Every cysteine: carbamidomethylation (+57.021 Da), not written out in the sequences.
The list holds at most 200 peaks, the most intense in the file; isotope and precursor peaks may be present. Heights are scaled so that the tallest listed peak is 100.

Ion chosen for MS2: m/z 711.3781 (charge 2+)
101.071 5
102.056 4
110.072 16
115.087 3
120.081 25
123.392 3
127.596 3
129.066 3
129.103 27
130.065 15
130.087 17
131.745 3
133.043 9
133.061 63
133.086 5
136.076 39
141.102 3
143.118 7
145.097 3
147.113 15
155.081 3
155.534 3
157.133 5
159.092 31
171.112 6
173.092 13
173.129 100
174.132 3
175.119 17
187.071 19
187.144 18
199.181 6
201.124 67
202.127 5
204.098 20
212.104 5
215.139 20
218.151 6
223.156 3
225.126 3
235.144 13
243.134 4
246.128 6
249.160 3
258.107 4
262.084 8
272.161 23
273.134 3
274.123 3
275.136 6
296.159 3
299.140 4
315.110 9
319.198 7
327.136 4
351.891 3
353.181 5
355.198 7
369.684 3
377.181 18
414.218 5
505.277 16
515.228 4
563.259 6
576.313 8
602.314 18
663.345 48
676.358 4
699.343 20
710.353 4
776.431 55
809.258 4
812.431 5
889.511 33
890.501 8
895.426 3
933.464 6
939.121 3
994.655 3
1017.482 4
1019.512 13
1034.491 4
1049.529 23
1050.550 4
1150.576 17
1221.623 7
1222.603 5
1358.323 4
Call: SLATCIISAWTAK (prob. 99%)
Modifications: only the fixed ones | Mass error: +2.3 ppm | Intensity explained: 51% | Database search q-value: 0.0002 | Protein: Transcription elongation factor S-II, putative (28H13.140, Q586X9) | Measured neutral mass: 1420.742 Da | Order not fixed by the main ion series: S1-L2, T4-C5
Peak labels: 129.103 is y(1)-H2O; 130.087 is y(1)-NH3; 133.043 is C(cam) immonium; 145.097 is AT-CO internal; 147.113 is y(1); 155.081 is AT-H2O internal; 159.092 is W immonium; 173.092 is AT internal; 173.129 is a(2); 174.132 is a(2) isotope; 201.124 is b(2); 202.127 is b(2) isotope; 218.151 is y(2); 246.128 is CI-CO internal; 262.084 is TC internal; 272.161 is b(3); 274.123 is CI internal; 319.198 is y(3); 355.198 is b(4)-H2O; 505.277 is y(4); 515.228 is b(5)-H2O; 576.313 is y(5); 602.314 is y(11)-H2O++; 663.345 is y(6); 776.431 is y(7); 889.511 is y(8); 1150.576 is y(10); 1221.623 is y(11)

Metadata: Sampled organism(s): Trypanosoma brucei. Sample conditions: material: cells; time: bloodstream form. The digesting enzyme was trypsin. Spectra from Q Exactive. Fragment peaks have been charge-reduced to 1+ wherever their charge could be determined.